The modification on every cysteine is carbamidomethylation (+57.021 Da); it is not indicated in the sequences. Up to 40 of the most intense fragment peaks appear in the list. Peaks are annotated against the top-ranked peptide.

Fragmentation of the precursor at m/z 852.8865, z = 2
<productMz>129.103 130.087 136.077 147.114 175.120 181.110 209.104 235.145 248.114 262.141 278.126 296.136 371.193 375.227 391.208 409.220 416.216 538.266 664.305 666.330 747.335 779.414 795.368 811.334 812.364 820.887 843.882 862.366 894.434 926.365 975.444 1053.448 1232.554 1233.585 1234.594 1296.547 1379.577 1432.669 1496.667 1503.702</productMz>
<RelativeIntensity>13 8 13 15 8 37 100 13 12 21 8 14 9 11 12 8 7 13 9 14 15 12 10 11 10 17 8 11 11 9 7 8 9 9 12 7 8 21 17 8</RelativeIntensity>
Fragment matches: {"147.11": "y1", "262.14": "y2", "375.23": "y3", "664.31": "y5", "811.33": "y6", "926.37": "y7", "1296.55": "y10", "1496.67": "y12", "209.10": "b2", "296.14": "b3", "409.22": "b4", "538.27": "b5", "666.33": "b6", "779.41": "b7", "894.43": "b8", "129.10": "y1-H2O", "130.09": "y1-NH3", "747.34": "y6-CH4SO", "862.37": "y7-CH4SO", "975.44": "y8-CH4SO", "1232.55": "y10-CH4SO", "1432.67": "y12-CH4SO", "1503.70": "y13-CH4SO", "278.13": "b3-H2O", "391.21": "b4-H2O", "181.11": "a2", "820.89": "parent-CH4SO++", "843.88": "parent-H2O++", "371.19": "internal IEQ"}
Sequences that fit: {"HASIEQIDM(+15.99)CEIDK": "99%"}
Modified residues: oxidation on M9 | Molecular formula: C69H113N19O27S2 | Theoretical neutral mass: 1703.7495 Da | Share of listed intensity explained: 81% | Bond coverage: 11 of 13 | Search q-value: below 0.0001 | Precursor neutral mass: 1703.758 Da | Order taken from the database: H1-A2, C10-E11

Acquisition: Sample origin: Arabidopsis thaliana. The sample: strain: Col-0; genotype: wild type; material: seedlings (cotyledons); treatment: none (no lincomycin); time: 6 days after sowing; extract: soluble protein fraction. Digestion was done with trypsin. MS instrument: Q Exactive.